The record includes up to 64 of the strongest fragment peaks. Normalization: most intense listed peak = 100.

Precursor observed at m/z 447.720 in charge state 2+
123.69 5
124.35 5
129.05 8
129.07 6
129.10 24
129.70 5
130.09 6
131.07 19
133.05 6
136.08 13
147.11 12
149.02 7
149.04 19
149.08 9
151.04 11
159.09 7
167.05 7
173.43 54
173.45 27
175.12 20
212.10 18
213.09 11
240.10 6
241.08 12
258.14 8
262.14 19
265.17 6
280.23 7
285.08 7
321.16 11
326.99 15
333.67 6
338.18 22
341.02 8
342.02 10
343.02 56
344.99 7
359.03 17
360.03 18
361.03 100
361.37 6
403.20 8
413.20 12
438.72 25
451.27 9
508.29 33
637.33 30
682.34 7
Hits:
1. QEEGLYR (secure, 99%)
Formula: C38H59N11O14
Matched intensity: 24%
Cleavages seen: 5 of 6
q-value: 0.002
Protein match: Centrosome and spindle pole associated protein 1 (Cspp1, B2RX88)
Position in protein: 206-212
Taxon: Mus musculus
Residues whose order the peaks leave open: Q1-E2
Marked peaks: 508.29 (y4), 637.33 (y5), 438.72 (prec-H2O++), 338.18 (y2), 175.12 (y1), 136.08 (immonium Y), 241.08 (b2-NH3), 321.16 (y2-NH3), 451.27 (y3), 240.10 (b2-H2O)

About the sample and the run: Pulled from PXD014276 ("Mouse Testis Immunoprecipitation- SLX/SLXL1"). The sample under study is from Mus musculus. Experimental condition: material: testis lysate; treatment: SLX/SLXL1 antibody immunoprecipitation. The digest was prepared with trypsin. Acquired with HCD fragmentation.